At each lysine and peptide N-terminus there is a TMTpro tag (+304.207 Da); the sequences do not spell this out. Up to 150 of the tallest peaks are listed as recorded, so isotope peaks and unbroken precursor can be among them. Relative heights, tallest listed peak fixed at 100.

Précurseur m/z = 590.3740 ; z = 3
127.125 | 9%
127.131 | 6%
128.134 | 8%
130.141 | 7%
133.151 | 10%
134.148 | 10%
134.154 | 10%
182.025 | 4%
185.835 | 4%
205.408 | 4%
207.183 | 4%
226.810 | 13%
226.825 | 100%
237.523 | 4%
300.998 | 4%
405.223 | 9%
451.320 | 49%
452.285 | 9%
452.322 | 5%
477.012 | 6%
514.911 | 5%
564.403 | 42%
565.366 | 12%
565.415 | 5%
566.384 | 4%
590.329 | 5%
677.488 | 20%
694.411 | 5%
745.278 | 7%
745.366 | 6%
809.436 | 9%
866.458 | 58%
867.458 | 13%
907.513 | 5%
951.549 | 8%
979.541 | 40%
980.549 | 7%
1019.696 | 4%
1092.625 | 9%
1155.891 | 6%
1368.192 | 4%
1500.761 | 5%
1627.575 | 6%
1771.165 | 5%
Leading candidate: FIEDGLLLIK
Probability correct: 0.99
Other possibilities: none close
Modifications: only the fixed ones
Formula: C72[13C]14H143N13[15N]4O21
Theoretical neutral mass: 1768.0996 Da
Mass error: +0.3 ppm
Matched intensity: 61%
Bonds covered: 9 of 9
Neutral mass: 1768.100 Da
Peak annotations: 127.13: reporter | 127.13: reporter | 128.13: reporter | 130.14: reporter | 133.15: reporter | 134.15: reporter | 134.15: reporter | 451.32: y1 | 452.29: b1 | 452.32: y1 13C | 564.40: y2 | 565.37: b2 | 677.49: y3 | 694.41: b3 | 809.44: b4 | 866.46: b5 | 867.46: b5 13C | 951.55: a6 | 979.54: b6 | 980.55: b6 13C | 1092.63: b7

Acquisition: The sample was digested using trypsin. Tandem mass spectra were obtained on Orbitrap Fusion Lumos.